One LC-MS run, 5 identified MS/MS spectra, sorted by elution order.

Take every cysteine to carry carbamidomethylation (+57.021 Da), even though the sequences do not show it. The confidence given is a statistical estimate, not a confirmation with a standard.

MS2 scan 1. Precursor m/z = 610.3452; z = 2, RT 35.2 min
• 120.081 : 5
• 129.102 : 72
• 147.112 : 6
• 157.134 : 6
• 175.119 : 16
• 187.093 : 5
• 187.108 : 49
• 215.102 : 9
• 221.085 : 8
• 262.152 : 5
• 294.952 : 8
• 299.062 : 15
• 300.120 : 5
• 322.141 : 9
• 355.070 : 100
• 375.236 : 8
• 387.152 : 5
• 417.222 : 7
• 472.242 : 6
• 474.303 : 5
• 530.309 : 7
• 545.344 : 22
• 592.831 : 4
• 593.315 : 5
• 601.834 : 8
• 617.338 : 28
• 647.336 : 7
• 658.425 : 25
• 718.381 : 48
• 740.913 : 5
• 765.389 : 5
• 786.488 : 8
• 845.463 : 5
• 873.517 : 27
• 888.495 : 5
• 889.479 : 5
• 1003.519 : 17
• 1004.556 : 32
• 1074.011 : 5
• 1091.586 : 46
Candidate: KSMSQLAVLSR
How sure: 99%
Not ruled out: -
PTMs: none; Mass error: +0.3 ppm
Peak annotations:
y10	1091.586
y9	1004.556
y8	873.517
y6	658.425
y5	545.344
y1	175.119
y3	375.236
y7	786.488
parent-17(2+)	601.834
y2	262.152
y4	474.303
b8	845.463

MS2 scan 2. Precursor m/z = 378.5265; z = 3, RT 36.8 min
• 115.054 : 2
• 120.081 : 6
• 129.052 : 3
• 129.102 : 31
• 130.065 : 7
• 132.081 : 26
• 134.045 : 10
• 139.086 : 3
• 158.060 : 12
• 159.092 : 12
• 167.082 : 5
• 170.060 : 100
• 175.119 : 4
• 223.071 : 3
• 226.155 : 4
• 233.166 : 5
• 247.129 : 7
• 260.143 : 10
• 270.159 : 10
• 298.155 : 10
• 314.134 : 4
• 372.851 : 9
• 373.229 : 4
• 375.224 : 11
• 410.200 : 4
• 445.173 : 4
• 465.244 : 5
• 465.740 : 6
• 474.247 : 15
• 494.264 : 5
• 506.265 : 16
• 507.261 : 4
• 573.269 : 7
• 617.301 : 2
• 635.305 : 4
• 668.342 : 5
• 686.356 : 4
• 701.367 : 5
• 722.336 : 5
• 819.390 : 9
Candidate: WKPSEMKLD
How sure: 99%
Not ruled out: -
PTMs: none; Mass error: -0.9 ppm
Peak annotations:
y4	506.265
y8(2+)	474.247
Imm-W	159.092
y3	375.224
b2-17	298.155
y1	134.045
y7	819.390
parent-17(3+)	372.851
y2	247.129
internal PSEMK	573.269
y8-18(2+)	465.244
y6	722.336
y5	635.305
y7(2+)	410.200
internal MKL	373.229
internal PSEMKL	686.356
internal PSEM	445.173
internal PSE	314.134
y5-18	617.301

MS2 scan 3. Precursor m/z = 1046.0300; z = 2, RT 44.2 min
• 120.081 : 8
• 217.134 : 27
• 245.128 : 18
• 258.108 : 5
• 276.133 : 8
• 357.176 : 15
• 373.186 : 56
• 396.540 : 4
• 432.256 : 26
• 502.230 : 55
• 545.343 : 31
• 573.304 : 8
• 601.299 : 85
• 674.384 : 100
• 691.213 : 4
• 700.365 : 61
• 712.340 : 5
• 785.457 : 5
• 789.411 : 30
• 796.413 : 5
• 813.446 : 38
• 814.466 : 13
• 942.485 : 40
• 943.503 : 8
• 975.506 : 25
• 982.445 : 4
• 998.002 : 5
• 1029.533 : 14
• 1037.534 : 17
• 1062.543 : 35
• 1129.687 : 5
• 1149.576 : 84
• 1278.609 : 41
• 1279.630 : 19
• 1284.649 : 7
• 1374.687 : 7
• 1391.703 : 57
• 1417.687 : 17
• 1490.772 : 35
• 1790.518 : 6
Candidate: PFQEVVLESSSVDELREK
How sure: 99%
Not ruled out: -
PTMs: none; Mass error: -3.7 ppm
Peak annotations:
y5	674.384
b5	601.299
y10	1149.576
b6	700.365
y12	1391.703
b3	373.186
b4	502.230
y11	1278.609
b8	942.485
b7	813.446
y9	1062.543
y13	1490.772
y4	545.343
y6	789.411
a2	217.134
y3	432.256
y8	975.506
b2	245.128
b13	1417.687
parent-17(2+)	1037.534
internal QEV	357.176
b9	1029.533
internal FQ	276.133
Imm-F	120.081
a5	573.304
b12-18	1284.649
y12-17	1374.687
a7	785.457
internal QE	258.108

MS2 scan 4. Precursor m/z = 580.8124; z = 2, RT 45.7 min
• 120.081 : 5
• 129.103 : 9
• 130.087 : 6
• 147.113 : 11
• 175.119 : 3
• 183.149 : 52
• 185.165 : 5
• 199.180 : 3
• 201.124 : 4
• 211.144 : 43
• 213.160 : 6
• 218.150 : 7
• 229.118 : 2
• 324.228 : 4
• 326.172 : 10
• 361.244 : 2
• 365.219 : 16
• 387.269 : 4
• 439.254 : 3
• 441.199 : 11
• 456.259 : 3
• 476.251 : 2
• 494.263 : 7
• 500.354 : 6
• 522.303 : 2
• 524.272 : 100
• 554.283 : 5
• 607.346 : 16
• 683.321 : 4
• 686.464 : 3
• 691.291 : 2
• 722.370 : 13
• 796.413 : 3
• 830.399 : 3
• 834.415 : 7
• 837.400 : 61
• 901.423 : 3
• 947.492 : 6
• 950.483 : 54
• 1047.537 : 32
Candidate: IPLDDIEFAK
How sure: 99%
Not ruled out: -
PTMs: none; Mass error: -1.9 ppm
Peak annotations:
y9(2+)	524.272
y7	837.400
y8	950.483
a2	183.149
b2	211.144
y9	1047.537
y5	607.346
y3	365.219
y6	722.370
y1	147.113
internal PLDD	441.199
internal PLD	326.172
y1-18	129.103
y4	494.263
y2	218.150
y1-17	130.087
b5	554.283
Imm-F	120.081
y2-17	201.124
internal PLDDIE	683.321
b3	324.228
b4	439.254
b7	796.413
y4-18	476.251
internal LD	229.118

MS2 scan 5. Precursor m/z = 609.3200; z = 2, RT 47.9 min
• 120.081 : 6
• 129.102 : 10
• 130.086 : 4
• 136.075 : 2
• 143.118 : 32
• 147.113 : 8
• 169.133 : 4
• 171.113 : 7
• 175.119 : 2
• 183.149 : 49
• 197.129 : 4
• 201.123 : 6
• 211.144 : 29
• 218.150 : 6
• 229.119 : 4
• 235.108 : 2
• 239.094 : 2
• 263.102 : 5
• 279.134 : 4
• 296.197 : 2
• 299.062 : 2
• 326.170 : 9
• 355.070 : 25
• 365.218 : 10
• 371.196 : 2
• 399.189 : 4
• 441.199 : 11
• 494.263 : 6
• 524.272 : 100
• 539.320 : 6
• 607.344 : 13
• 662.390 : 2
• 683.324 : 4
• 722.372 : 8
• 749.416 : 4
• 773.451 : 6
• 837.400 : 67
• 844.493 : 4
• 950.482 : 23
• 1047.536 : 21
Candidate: GIPLDDIEFAK
How sure: 99%
Not ruled out: -
PTMs: none; Mass error: -7.0 ppm
Peak annotations:
y9(2+)	524.272
y7	837.400
internal IP-28	183.149
a2	143.118
internal IP	211.144
y8	950.482
y9	1047.536
y5	607.344
internal PLDD	441.199
y3	365.218
y1-18	129.102
internal PLD	326.170
y6	722.372
y1	147.113
b2	171.113
y2-17	201.123
Imm-F	120.081
y2	218.150
y4	494.263
internal LD	229.119
y1-17	130.086
internal PLDDIE	683.324

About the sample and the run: The biological material was derived from Homo sapiens. Precursor fragmentation: HCD.